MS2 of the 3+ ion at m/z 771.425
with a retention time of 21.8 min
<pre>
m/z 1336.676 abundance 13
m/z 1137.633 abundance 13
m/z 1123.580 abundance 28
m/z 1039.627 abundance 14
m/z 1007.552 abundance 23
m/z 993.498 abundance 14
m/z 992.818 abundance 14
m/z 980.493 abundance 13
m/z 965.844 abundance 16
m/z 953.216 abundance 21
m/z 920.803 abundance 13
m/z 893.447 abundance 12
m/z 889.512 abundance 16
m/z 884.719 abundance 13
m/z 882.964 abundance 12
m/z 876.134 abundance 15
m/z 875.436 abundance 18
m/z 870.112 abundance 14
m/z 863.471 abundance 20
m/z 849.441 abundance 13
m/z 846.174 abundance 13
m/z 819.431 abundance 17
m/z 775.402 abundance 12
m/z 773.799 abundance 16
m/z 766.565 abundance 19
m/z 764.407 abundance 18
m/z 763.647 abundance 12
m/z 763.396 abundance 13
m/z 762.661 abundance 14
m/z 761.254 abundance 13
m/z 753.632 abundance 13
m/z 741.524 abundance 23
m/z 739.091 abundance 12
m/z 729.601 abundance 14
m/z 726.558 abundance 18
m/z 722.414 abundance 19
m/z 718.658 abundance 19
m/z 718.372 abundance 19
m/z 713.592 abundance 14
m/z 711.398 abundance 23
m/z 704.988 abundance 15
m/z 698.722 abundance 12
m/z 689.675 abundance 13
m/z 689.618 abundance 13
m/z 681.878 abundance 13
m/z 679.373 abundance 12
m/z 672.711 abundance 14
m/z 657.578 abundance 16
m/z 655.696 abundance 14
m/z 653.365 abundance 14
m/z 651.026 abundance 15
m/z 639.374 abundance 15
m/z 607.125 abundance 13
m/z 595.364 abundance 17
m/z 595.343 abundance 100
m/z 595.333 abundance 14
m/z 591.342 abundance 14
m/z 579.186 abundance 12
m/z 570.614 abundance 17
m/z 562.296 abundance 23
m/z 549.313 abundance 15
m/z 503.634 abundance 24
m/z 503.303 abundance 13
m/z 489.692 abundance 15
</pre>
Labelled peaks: 549.31 b5; 562.30 b10^2; 595.33 y10^2; 1007.55 y17^2; 1123.58 b10
Likeliest peptide: AQVHLKSPFDPDNKRVKGIY (60%)

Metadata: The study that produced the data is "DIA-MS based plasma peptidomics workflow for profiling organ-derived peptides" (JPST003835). The sample comes from Mus musculus. Experimental condition: material: liver; extract: endogenous peptide extract. Protease treatment was omitted before the peptides were measured. What were the spectra measured on? timsTOF HT.